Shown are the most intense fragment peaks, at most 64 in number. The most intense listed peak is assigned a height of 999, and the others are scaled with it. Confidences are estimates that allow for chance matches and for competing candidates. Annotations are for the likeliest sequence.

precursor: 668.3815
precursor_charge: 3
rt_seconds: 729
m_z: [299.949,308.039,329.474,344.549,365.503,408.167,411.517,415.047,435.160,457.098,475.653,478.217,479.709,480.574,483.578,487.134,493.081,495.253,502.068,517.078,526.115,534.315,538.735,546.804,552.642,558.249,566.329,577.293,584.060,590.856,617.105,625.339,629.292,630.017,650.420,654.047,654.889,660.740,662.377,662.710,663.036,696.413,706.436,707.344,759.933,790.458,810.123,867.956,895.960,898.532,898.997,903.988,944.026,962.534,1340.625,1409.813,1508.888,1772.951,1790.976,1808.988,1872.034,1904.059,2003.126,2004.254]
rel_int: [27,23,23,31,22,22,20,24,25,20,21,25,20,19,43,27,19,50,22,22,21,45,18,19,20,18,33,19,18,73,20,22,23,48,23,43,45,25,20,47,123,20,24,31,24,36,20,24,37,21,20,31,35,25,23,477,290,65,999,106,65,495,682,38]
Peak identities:
y9(2+): 534.315
y10(2+) +I: 590.856
y11(2+) +Q: 654.889
y12 +T: 1409.813
y13 +V: 1508.888
y14(2+) +A: 790.458
y16 +D[-18.0106]N: 1790.976
y17 +L: 1904.059
b5: 495.253
b10(2+): 546.804
y12-H2O(2+): 696.413
y16-H2O: 1772.951
y17-NH3(2+): 944.026
b6-NH3: 577.293
precursor-H2O(3+): 662.377
precursor-NH3(3+): 662.710
precursor: 2003.126
Likeliest peptide: VLD[-18.0106]NAVTQIRPLQQQGIK
ID confidence: more likely than not
Next best: none found

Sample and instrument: The digesting enzyme was trypsin. Instrument used: timsTOF Pro. Fragmentation used: CID.